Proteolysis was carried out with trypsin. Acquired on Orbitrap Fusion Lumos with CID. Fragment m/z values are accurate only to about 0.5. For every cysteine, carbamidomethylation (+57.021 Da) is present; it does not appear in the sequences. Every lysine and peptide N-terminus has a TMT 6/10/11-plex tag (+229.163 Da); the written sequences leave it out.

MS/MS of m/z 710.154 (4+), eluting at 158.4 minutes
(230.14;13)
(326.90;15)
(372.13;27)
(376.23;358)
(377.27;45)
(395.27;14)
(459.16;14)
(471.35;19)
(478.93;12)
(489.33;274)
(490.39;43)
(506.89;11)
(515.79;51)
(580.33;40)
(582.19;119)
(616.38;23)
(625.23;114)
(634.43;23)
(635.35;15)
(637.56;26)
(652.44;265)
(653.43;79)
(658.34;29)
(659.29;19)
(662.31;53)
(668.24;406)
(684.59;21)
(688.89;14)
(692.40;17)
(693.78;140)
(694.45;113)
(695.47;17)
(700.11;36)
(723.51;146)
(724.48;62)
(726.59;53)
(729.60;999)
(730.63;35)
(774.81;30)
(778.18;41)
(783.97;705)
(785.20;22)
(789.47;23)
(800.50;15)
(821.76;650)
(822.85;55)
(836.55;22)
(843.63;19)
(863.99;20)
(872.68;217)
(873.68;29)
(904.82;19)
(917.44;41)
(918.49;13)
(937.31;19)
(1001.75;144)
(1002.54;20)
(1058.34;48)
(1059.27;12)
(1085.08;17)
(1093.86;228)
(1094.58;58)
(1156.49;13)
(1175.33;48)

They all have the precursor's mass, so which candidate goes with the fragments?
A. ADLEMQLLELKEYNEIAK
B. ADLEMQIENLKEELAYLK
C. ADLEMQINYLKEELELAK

B.

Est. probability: 0.99
Fragment annotation: y1 at 376.23, y2 at 489.33, y3 at 652.44, b15^2 at 1093.86, b11^2 at 872.68, y4 at 723.51, b13^2 at 1001.75, b10^2 at 693.78, y3 13C at 653.43, y4 13C at 724.48, y7 at 1094.58, y8^2 at 726.59, b16^2 at 1175.33, b14^2 at 1058.34, y1 13C at 377.27, y2 13C at 490.39, b6 at 917.44, b4 at 658.34, y3-H2O at 634.43, b5 at 789.47, y5 at 836.55, b6 13C at 918.49